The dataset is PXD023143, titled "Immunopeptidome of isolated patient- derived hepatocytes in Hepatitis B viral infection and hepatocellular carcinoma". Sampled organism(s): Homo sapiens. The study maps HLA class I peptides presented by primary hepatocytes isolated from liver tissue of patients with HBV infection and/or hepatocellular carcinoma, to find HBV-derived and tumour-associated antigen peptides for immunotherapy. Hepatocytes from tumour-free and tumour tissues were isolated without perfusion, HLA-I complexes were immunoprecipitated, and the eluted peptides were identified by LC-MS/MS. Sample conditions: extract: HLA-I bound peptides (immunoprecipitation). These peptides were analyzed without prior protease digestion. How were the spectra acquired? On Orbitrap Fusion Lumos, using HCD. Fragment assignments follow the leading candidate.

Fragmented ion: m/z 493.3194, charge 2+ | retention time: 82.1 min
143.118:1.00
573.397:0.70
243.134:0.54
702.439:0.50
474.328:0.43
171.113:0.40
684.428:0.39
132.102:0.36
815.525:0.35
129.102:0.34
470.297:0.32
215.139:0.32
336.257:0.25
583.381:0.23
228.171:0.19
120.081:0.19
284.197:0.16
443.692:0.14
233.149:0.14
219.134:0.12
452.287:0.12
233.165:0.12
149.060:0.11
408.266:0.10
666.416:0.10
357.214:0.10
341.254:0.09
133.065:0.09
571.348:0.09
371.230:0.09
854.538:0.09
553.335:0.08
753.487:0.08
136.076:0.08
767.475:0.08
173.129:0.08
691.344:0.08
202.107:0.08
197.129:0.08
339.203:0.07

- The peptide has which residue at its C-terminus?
  L/I = leucine or isoleucine.

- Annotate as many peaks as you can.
    132.10 y1
  143.12 a2
  171.11 b2
  215.14 y2-H2O
  228.17 VK internal
  233.15 y2
  243.13 LE internal
  284.20 b3
  339.20 EVK-H2O internal
  341.25 VKL internal
  357.21 EVK internal
  408.27 y7++
  470.30 LEVK internal
  474.33 y4
  573.40 y5
  684.43 y6-H2O
  702.44 y6
  753.49 b7
  815.53 y7
  854.54 b8

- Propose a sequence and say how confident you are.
  GLLEVKLTL
Reliability: 0.99

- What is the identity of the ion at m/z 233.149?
  The annotation at m/z 233.149 is y2, which stands for the last 2 residues (TL), charge 1+.